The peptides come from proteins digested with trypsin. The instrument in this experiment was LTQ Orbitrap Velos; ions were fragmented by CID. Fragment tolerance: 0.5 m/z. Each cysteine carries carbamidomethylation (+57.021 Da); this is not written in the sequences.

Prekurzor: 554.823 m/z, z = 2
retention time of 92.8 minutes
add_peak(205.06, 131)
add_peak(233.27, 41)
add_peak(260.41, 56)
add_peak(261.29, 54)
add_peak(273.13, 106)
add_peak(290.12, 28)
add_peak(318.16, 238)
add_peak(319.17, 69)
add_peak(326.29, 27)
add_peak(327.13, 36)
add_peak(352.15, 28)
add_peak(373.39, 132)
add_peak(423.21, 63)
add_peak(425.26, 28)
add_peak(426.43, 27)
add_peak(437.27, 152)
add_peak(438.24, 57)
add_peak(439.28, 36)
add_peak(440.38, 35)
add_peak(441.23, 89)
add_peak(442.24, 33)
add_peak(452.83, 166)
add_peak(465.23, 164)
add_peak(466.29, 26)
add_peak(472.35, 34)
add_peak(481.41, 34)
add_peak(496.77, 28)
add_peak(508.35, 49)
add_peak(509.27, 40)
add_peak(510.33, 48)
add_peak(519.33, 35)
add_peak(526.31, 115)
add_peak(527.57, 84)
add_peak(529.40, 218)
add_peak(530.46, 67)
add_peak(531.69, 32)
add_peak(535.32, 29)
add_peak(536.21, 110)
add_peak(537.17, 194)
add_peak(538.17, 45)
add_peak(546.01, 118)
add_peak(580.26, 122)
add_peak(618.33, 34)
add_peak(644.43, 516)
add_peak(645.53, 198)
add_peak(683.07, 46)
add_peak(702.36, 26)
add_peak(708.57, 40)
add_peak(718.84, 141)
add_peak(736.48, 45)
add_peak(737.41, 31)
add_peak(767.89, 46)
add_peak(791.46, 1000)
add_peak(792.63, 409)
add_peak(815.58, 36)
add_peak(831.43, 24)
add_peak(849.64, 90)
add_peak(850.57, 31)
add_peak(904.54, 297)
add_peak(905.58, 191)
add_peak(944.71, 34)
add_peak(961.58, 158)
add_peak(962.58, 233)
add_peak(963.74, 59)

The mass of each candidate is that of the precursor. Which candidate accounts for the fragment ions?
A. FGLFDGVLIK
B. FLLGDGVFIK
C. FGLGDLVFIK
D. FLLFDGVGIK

A: FGLFDGVLIK.

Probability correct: 0.99
Fragment ions: b2 205.06; a3 290.12; b3 318.16; y3 373.39; a4 437.27; y8++ 452.83; b4 465.23; b4 iso1 466.29; y4 472.35; y9++ 481.41; y5 529.40; y5 iso1 530.46; precursor-H2O++ 546.01; b5 580.26; y6 644.43; y6 iso1 645.53; b7 736.48; y7 791.46; y7 iso1 792.63; b8-H2O 831.43; y8 904.54; y8 iso1 905.58; y9 961.58; b9 962.58; b9 iso1 963.74